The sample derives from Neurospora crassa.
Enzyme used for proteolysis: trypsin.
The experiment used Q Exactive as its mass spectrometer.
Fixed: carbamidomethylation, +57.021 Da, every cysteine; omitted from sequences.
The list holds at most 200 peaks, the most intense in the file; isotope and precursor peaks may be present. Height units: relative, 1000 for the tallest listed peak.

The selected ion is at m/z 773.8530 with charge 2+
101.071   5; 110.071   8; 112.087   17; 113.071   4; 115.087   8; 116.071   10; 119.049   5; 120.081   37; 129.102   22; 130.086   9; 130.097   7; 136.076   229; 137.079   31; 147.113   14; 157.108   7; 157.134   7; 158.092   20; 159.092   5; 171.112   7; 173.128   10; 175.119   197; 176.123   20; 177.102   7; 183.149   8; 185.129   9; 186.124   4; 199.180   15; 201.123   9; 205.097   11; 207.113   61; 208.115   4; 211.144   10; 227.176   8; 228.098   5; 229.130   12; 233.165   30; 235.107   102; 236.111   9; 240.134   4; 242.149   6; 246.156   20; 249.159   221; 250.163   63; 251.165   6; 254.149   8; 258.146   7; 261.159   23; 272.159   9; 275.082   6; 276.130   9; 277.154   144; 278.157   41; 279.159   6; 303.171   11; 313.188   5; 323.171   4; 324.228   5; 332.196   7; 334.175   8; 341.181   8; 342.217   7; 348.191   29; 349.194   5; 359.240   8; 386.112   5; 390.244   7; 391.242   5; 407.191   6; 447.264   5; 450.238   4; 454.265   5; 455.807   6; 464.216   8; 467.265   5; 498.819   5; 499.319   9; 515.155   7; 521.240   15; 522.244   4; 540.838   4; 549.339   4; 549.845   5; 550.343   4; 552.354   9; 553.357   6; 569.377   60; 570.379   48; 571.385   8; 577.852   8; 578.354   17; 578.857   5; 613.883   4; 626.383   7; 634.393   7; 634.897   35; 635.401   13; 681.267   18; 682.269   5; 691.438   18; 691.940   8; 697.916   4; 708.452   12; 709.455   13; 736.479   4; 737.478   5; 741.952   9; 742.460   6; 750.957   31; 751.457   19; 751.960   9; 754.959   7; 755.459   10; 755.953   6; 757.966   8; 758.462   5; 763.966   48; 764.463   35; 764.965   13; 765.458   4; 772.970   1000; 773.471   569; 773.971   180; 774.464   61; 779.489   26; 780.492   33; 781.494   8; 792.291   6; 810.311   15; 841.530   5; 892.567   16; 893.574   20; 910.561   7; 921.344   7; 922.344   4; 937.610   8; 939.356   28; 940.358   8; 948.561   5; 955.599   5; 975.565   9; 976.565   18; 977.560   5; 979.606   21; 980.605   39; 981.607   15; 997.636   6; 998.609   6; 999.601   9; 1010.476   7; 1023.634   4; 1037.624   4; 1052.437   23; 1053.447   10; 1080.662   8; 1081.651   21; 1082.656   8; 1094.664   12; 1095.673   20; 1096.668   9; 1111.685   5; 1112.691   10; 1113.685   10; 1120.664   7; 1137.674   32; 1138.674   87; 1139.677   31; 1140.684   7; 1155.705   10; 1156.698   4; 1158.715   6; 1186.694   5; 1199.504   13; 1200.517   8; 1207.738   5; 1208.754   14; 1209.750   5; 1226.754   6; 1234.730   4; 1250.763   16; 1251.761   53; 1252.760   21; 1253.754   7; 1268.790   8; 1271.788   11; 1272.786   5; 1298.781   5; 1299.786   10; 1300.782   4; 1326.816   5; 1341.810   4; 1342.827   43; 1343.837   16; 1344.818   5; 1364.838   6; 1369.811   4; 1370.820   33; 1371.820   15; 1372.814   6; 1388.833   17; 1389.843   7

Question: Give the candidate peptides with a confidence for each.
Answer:
- YALFIEECGGMEK	confident, 99%

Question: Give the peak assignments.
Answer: 136.076 immonium Y, 235.107 b2, 207.113 a2, 120.081 immonium F, 137.079 immonium Y 13C, 348.191 b3, 939.356 y8, 1052.437 y9, 129.102 y1-H2O, 681.267 y6, 521.240 y5, 810.311 y7, 147.113 y1, 1199.504 y10, 1053.447 y9 13C, 130.086 y1-NH3, 236.111 b2 13C, 1200.517 y10 13C, 940.358 y8 13C, 464.216 y4, 332.196 int(ALF), 258.146 y2-H2O, 921.344 y8-H2O, 275.082 int(CGG), 407.191 y3, 682.269 y6 13C, 349.194 b3 13C, 522.244 y5 13C, 922.344 y8-H2O 13C, 208.115 a2 13C

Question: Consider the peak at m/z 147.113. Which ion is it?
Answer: m/z 147.113 represents y1, namely the last residue (K), charge 1+.

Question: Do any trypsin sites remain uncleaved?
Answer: Zero missed sites.

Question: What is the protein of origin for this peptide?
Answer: Importin subunit alpha (NCU01249, Q1K6K3), residues 470 to 482.